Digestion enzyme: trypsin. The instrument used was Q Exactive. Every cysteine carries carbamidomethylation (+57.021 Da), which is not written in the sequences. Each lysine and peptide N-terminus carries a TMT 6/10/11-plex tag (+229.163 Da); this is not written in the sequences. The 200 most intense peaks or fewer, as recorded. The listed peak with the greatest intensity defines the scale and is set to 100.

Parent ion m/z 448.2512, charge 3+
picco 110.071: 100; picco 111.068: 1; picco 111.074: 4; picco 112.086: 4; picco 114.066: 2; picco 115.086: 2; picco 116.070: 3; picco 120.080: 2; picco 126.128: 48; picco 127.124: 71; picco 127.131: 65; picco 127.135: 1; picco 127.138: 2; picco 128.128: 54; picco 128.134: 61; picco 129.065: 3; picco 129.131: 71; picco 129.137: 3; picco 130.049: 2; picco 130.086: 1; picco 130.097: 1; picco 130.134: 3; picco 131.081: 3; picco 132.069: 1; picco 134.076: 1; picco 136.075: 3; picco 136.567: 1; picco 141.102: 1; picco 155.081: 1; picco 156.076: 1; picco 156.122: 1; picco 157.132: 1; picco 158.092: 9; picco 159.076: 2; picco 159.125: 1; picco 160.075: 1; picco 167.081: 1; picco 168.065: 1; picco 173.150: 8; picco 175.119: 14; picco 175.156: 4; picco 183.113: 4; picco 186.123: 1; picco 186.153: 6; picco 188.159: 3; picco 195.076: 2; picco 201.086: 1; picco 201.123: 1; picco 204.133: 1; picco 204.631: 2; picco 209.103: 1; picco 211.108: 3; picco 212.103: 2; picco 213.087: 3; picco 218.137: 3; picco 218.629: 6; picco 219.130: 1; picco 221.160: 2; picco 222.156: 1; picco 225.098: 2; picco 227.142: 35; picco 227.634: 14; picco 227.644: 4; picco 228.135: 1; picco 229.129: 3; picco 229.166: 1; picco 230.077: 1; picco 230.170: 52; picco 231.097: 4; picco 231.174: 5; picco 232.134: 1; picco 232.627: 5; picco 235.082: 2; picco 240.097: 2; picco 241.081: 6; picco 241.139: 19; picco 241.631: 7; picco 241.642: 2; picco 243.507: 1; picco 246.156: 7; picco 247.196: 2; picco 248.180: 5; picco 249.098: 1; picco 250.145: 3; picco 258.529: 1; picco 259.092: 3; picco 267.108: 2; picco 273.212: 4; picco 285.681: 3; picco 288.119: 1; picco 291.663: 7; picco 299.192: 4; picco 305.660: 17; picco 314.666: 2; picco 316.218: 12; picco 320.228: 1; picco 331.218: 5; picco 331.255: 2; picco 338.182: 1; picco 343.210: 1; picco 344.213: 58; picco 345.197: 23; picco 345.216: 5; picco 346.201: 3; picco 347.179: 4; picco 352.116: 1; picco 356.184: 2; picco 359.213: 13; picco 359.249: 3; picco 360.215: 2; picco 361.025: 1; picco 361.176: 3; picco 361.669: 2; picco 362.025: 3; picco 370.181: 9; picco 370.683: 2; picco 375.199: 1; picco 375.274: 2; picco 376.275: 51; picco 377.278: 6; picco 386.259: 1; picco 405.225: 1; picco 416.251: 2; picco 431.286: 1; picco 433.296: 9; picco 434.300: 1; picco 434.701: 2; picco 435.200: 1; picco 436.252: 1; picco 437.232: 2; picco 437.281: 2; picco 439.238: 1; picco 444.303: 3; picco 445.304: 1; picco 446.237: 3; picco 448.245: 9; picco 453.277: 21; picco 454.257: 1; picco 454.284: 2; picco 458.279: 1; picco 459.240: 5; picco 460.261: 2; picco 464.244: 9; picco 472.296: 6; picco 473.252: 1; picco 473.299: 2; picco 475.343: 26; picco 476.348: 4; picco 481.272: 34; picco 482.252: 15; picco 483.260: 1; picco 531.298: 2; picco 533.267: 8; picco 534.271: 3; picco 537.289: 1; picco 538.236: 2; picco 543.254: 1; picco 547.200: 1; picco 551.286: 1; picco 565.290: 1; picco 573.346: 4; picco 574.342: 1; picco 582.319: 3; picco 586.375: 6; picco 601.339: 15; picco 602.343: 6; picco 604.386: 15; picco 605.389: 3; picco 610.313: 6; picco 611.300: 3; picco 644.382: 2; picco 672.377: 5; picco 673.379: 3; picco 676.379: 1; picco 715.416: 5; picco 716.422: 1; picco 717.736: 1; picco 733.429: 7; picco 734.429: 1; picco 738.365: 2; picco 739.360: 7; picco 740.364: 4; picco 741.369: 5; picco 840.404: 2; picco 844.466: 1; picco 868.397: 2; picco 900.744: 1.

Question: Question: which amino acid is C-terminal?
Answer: Lysine, i.e. K.

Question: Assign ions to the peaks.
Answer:
* 376.275 = y1+
* 475.343 = y2+
* 604.386 = y3+
* 733.429 = y4+
* 344.213 = b1+
* 481.272 = b2+
* 241.139 = b2++
* 610.313 = b3+
* 305.660 = b3++
* 739.360 = b4+
* 370.181 = b4++
* 868.397 = b5+
* 434.701 = b5++
* 359.249 = y1-NH3+
* 586.375 = y3-H2O+
* 715.416 = y4-H2O+
* 844.466 = y5-H2O+
* 464.244 = b2-NH3+
* 232.134 = b2-H2O++
* 232.627 = b2-NH3++
* 361.176 = b4-H2O++
* 361.669 = b4-NH3++
* 316.218 = a1+
* 453.277 = a2+
* 582.319 = a3+
* 840.404 = a5+
* 231.097 = internal-EE-CO
* 241.081 = internal-EE-H2O
* 249.098 = internal-HE-H2O
* 259.092 = internal-EE
* 267.108 = internal-HE
* 110.071 = imm. H
* 230.170 = cleaved tag
* 126.128 = reporter
* 127.124 = reporter
* 127.131 = reporter
* 127.135 = reporter
* 127.138 = reporter
* 128.128 = reporter
* 128.134 = reporter
* 129.131 = reporter
* 129.137 = reporter
* 130.134 = reporter
* 111.074 = imm. H iso1
* 231.174 = cleaved tag iso1
* 241.642 = b2++ iso1
* 345.216 = b1+ iso1
* 370.683 = b4++ iso1
* 377.278 = y1+ iso1
* 435.200 = b5++ iso1
* 454.284 = a2+ iso1
* 476.348 = y2+ iso1
* 605.389 = y3+ iso1
* 716.422 = y4-H2O+ iso1
* 734.429 = y4+ iso1
* 740.364 = b4+ iso1

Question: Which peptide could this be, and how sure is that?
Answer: NHEEEVK
How sure: secure

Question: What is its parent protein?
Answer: Keratin, type I cytoskeletal 18 (KRT18, P05783), residues 216 to 222.

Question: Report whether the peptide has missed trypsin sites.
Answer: It has none.